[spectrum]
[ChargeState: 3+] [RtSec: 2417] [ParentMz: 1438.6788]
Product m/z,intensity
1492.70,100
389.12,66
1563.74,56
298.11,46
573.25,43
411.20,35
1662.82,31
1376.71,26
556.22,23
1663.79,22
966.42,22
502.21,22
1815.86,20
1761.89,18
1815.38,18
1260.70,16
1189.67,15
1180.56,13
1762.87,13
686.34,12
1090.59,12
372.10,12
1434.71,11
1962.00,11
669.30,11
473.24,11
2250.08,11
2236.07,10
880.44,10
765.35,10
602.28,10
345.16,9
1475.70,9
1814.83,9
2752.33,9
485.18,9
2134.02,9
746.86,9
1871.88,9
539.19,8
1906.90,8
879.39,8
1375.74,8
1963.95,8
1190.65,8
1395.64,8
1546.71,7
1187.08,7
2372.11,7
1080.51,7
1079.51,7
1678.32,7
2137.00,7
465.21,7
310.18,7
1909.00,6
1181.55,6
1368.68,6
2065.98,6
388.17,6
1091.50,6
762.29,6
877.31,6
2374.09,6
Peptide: NNC(cam)IAIC(cam)NMENIDPLGIHTGDSIVVAPSQTLSNYEYYK (0.99)
Mods: carbamidomethylation on C3 and carbamidomethylation on C7; Calculated mass: 4313.0079 Da; Precursor error: +1.5 ppm; Explained intensity: 64%; Bond coverage: 21 of 37; Measured neutral mass: 4313.015 Da
Assignments:
310.18,y2
473.24,y3
602.28,y4
765.35,y5
879.39,y6
966.42,y7
1079.51,y8
1180.56,y9
1395.64,y11
1492.70,y12
746.86,y12++
1563.74,y13
1662.82,y14
1761.89,y15
1962.00,y17
2134.02,y19
2372.11,y21
2752.33,y25
1376.71,y25++
1814.83,y32++
1906.90,y34++
389.12,b3
502.21,b4
573.25,b5
686.34,b6
1475.70,y12-NH3
1546.71,y13-NH3
372.10,b3-NH3
485.18,b4-NH3
556.22,b5-NH3
669.30,b6-NH3
345.16,internal C(cam)IA
388.17,internal NC(cam)I
1080.51,y8 13C

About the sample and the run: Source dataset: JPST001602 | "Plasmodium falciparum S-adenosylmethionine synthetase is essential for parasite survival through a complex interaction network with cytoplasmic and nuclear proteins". Conditions of this sample: organism: Plasmodium falciparum; strain: NF54; extract: streptavidin pull-down of biotinylated proteins; method: nanoLC-MS/MS Orbitrap Exploris 480 DDA positive mode. Peptides were generated by digestion with trypsin. These are HCD spectra.